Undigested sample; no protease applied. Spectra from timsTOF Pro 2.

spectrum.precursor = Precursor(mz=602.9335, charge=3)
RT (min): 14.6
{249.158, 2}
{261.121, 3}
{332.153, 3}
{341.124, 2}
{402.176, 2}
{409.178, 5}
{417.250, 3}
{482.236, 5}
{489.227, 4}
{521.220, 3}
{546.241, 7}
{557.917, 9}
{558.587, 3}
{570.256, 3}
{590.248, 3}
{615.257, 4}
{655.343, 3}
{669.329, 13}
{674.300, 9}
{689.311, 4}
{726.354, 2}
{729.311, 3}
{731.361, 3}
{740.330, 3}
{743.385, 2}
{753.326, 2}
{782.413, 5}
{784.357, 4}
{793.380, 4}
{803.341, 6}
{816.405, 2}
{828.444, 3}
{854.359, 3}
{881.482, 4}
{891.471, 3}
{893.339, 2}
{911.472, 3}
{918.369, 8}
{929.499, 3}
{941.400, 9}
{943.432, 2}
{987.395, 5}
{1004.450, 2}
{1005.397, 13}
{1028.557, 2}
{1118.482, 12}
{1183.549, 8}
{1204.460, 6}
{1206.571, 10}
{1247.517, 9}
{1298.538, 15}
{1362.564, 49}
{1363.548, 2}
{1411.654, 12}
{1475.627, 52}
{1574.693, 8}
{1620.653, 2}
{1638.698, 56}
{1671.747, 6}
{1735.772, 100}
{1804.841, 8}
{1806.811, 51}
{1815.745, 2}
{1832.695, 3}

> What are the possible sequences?
APYIDELSDEQHRM(ox)S (99%)

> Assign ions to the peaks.
y(3) (409.178) | y(4) (546.241) | y(5) (674.300) | y(6) (803.341) | y(6)(2+) (402.176) | y(7) (918.369) | y(8) (1005.397) | y(9) (1118.482) | y(10) (1247.517) | y(11) (1362.564) | y(12) (1475.627) | y(13) (1638.698) | b(3) (332.153) | b(6) (689.311) | b(9) (1004.450) | y(4)-CH4SO (482.236) | y(7)-CH4SO (854.359) | y(8)-CH4SO (941.400) | y(8)-H2O (987.395) | y(10)-H2O(2+) (615.257) | y(11)-CH4SO (1298.538) | y(12)-CH4SO (1411.654) | y(12)-H2O(2+) (729.311) | y(13)-CH4SO (1574.693) | y(14)-CH4SO (1671.747) | internal PY (261.121) | internal PYID (489.227) | internal YIDE (521.220) | internal PYIDEL (731.361) | y(11)+i (1363.548)

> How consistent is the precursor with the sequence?
With a calculated m/z of 602.9370, the error comes to -5.7 ppm.

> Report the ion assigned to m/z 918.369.
m/z 918.369 corresponds to y(7), i.e. the last 7 residues (DEQHRMS), charge 1+.